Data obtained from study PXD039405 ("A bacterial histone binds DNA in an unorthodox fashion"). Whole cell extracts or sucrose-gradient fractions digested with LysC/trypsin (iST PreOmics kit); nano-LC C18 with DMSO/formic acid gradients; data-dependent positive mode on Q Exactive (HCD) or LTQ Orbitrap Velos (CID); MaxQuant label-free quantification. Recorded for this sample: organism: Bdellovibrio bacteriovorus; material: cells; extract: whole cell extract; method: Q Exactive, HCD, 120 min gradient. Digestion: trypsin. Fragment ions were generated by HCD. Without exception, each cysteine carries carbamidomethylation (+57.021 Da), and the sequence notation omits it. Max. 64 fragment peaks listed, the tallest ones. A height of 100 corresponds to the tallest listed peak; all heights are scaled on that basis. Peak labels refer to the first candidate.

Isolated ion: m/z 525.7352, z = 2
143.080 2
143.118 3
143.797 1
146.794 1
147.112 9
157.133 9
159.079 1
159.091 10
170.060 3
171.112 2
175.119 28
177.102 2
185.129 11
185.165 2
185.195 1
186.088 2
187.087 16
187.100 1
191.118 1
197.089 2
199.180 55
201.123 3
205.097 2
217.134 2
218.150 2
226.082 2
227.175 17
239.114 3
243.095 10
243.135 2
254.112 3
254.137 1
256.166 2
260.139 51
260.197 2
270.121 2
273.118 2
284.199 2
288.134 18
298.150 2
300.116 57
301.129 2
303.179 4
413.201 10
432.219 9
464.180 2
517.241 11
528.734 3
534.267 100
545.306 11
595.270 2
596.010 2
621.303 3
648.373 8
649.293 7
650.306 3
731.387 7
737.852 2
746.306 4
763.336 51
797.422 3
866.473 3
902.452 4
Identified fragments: W immonium at 159.091; y1 at 175.119; a2 at 260.139; b2-18 at 270.121; y2-17 at 273.118; b2 at 288.134; int. WN at 301.129; y4-17 at 517.241; y4 at 534.267; y5 at 649.293; y6-17 at 746.306; y6 at 763.336
Peptide candidates: {"TWNDPFDR": "high"}
Molecular formula: C47H63N13O15
Theoretical neutral mass: 1049.4567 Da
Source protein: Dehydrogenase (B9G79_03565, A0A1Z3N5F7)
Position in protein: 366-373
Likely also present: FGNWLEGAR, 2+, precursor 525.26. Ions: b2 at 205.097; y3 at 303.179; y4 at 432.219; y5 at 545.306; y6 at 731.387; y8 at 902.452